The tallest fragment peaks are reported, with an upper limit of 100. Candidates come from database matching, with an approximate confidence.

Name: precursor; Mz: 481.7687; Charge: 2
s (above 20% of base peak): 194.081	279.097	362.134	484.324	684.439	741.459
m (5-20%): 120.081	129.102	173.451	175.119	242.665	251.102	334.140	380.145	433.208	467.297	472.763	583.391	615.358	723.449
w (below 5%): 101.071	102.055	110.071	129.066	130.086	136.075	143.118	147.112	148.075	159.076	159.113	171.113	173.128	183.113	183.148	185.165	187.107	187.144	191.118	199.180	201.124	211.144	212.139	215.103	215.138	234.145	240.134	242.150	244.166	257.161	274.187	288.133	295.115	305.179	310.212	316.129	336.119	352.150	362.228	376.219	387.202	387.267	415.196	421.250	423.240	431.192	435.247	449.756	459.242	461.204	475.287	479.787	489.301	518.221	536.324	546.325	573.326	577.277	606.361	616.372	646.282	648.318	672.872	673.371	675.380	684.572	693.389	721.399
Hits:
- YDTVPIVR - moderate, 75%
Precursor neutral mass: 961.523 Da
Peaks accounted for: 175.119 [y1], 274.187 [y2], 387.267 [y3], 484.324 [y4], 242.665 [y4^2], 583.391 [y5], 684.439 [y6], 279.097 [b2], 380.145 [b3], 257.161 [y2-NH3], 467.297 [y4-NH3], 362.134 [b3-H2O], 461.204 [b4-H2O], 251.102 [a2], 352.150 [a3], 472.763 [prec-H2O^2], 173.128 [internal TV-CO], 183.113 [internal TV-H2O], 183.148 [internal PI-CO], 201.124 [internal TV], 211.144 [internal PI], 310.212 [internal VPI], 136.075 [Imm-Y]

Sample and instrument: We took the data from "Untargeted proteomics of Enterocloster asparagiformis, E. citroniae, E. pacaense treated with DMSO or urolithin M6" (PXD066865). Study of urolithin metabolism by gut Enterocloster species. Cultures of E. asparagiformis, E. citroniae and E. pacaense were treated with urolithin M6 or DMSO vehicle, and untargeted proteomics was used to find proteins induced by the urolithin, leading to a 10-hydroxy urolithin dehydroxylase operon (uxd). The sample: material: cell lysate; treatment: vehicle (DMSO); time: 4 h. Cleavage enzyme: trypsin. The peptides were measured on Orbitrap Fusion.